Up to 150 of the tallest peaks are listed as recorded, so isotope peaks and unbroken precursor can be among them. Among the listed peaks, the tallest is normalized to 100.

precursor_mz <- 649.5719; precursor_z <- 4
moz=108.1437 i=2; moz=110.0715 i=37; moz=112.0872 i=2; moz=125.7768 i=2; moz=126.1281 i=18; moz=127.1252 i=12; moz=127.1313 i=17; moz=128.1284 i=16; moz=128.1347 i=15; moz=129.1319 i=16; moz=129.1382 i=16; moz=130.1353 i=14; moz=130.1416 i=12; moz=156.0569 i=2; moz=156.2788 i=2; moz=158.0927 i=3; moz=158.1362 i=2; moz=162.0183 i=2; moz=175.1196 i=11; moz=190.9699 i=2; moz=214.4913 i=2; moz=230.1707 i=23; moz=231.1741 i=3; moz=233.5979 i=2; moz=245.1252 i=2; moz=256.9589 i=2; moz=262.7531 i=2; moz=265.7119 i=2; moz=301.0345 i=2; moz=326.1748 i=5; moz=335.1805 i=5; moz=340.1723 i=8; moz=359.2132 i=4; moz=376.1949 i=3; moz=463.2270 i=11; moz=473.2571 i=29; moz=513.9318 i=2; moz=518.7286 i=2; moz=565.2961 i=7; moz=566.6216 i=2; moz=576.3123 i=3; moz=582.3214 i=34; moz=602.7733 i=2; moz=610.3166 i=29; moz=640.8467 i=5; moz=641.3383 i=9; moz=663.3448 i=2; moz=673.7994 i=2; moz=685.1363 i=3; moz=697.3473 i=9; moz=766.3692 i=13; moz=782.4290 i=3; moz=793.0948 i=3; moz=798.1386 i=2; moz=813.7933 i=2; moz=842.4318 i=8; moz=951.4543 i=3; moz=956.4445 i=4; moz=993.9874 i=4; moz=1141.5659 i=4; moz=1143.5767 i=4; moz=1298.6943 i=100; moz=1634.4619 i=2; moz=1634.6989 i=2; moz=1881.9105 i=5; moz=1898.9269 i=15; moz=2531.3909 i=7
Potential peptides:
#1 (tmt)-ENHSSEGTK(tmt)ESSSNSLSNSR (confidence 0.99)
Calculated monoisotopic mass: 2594.2574 Da | Precursor error: +0.4 ppm | Explained intensity: 64% | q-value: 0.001 | Species: Homo sapiens | Order taken from the database: S5-S11, S12-N14, N18-S19
Fragment ions:
m/z 110.0715: immonium H
m/z 582.3214: a3
m/z 610.3166: b3
m/z 473.2571: b2
m/z 230.1707: tag ion
m/z 126.1281: tag reporter
m/z 127.1313: tag reporter
m/z 128.1284: tag reporter
m/z 129.1319: tag reporter
m/z 129.1382: tag reporter
m/z 1898.9269: y16
m/z 128.1347: tag reporter
m/z 130.1353: tag reporter
m/z 766.3692: b5-H2O
m/z 127.1252: tag reporter
m/z 130.1416: tag reporter
m/z 175.1196: y1
m/z 463.2270: y4
m/z 697.3473: b4
m/z 340.1723: b4-H2O 2+
m/z 1881.9105: y16-NH3
m/z 359.2132: b1
m/z 576.3123: y5
m/z 158.0927: y1-NH3
m/z 951.4543: y9
m/z 376.1949: y3
m/z 231.1741: tag ion isotope
m/z 663.3448: y6
m/z 112.0872: immonium R-NH3
m/z 245.1252: y2-NH3

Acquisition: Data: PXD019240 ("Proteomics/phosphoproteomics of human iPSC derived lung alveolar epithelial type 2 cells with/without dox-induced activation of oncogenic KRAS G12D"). In terms of species, the sample is from Homo sapiens. Experimental condition: strain: iPSC line with NKX2-1 GFP and SFTPC tdTomato reporters; material: iPSC-derived alveolar epithelial type 2 cells; genotype: doxycycline-inducible KRAS G12D in AAVS1; extract: whole proteome; tmt mix: doxycycline vs vehicle. Protease for the digest: trypsin. Instrument: Q Exactive HF-X. The peak lists were processed by MaxQuant, which moves fragments of known charge to their 1+ m/z.